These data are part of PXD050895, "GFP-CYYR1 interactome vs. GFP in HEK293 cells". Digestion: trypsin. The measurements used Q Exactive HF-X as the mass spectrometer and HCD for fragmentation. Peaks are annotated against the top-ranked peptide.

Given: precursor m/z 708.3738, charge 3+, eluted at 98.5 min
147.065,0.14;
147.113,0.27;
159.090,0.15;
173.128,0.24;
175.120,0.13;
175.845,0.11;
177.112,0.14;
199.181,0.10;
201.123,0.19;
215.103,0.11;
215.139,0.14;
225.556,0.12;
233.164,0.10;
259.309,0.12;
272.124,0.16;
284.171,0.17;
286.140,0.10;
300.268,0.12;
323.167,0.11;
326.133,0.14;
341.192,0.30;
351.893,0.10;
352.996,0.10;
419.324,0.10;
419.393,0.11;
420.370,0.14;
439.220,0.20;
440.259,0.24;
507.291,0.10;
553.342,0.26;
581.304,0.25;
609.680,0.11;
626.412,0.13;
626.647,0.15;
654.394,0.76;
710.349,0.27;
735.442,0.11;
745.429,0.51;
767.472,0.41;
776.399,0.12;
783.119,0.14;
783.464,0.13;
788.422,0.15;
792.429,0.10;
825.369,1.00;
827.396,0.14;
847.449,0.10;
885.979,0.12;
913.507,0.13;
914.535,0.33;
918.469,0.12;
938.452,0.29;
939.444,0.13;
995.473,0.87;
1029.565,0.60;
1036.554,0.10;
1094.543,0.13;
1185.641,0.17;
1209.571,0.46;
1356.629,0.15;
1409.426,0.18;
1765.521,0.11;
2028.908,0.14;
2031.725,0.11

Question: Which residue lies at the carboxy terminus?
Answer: Lysine (K)

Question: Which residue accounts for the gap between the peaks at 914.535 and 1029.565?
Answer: The step is 115.030; aspartate (D) has residue mass 115.027 and matches it.

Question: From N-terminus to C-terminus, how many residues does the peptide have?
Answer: Length: 19 residues.

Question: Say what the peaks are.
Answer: {"y1": 147.113, "int. VD": 215.103, "int. LT": 215.139, "int. GVD": 272.124, "y2": 284.171, "int. DLG": 286.140, "y3": 341.192, "y4": 440.259, "y5": 553.342, "b5": 581.304, "y6": 654.394, "b6": 710.349, "y7": 767.472, "b7": 825.369, "y8": 914.535, "b8": 938.452, "b9": 995.473, "y9": 1029.565, "b10": 1094.543, "y11": 1185.641, "b11": 1209.571, "b12": 1356.629}

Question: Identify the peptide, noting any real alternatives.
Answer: (pyro)-QRVDVEDLGVDFLTIVGHK
ID confidence: 99%